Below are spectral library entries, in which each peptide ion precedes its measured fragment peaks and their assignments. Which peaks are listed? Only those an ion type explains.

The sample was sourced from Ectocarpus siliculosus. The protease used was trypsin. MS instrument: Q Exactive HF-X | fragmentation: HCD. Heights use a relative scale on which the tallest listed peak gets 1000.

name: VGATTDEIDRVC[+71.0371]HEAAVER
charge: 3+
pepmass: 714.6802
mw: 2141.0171
productMz: [157.10,173.09,175.12,228.13,311.17,329.18,527.24,545.31,620.82,638.97,662.65,674.35,678.33,681.66,708.67,709.01,734.87,799.39,811.41,848.40,856.91,907.43,957.95,985.46,993.47,1012.98,1021.98]
i: [535,120,277,222,93,62,67,208,272,129,133,160,141,183,83,135,223,406,104,63,659,869,686,106,328,136,1000]
ann: ["b2","int(AT)","y1","b3","b4-H2O","b4","b6-H2O","y5","y10 2+","y16 3+","y17 3+","y6","y11 2+","y18 3+","prec-H2O 3+","prec-NH3 3+","y12 2+","y13 2+","y7","y14-NH3 2+","y14 2+","y15 2+","y16 2+","y8","y17 2+","y18-H2O 2+","y18 2+"]
Match probability: 0.90

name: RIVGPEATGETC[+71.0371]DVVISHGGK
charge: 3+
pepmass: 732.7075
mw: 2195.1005
productMz: [155.08,185.17,187.07,213.16,261.16,284.12,288.12,290.08,369.26,391.13,398.22,403.73,412.73,426.28,485.25,543.27,556.29,593.80,598.33,652.38,697.40,700.83,701.32,723.42,726.71,796.47,824.46,881.48,911.50,1010.52,1067.53,1085.54,1093.56,1111.57,1186.58,1372.66,1400.66]
i: [206,471,151,161,347,217,139,138,365,200,277,189,138,234,780,169,154,217,924,635,1000,170,179,722,152,473,471,473,621,767,139,578,172,387,307,170,309]
ann: ["int(GP)","int(IV-CO)","int(GE)","int(IV)","y3","int(GPE)","int(TGE)","int(C[+71.0371]D)","b3","int(TC[+71.0371]D)","y4","b8-H2O 2+","b8 2+","b4","y5","y10 2+","b11 2+","y11 2+","y6","b6","y7","b13 2+","b13 2+ isotope","b7","prec-H2O 3+","y8","b8","b9","y9","b10","y10-H2O","y10","b11-H2O","b11","y11","y13","b13"]
Match probability: 0.90

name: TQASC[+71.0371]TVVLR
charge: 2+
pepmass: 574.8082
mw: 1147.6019
productMz: [84.05,86.10,101.07,158.09,175.12,212.10,213.09,230.11,301.15,515.28,587.39,761.44,848.47,919.50]
i: [311,1000,195,132,745,257,116,822,173,154,117,149,400,872]
ann: ["imm(Q-NH3)","imm(L/I)","imm(Q)","y1-NH3","y1","b2-H2O","b2-NH3","b2","b3","y9-H2O 2+","y5","y6","y7","y8"]
Match probability: 0.90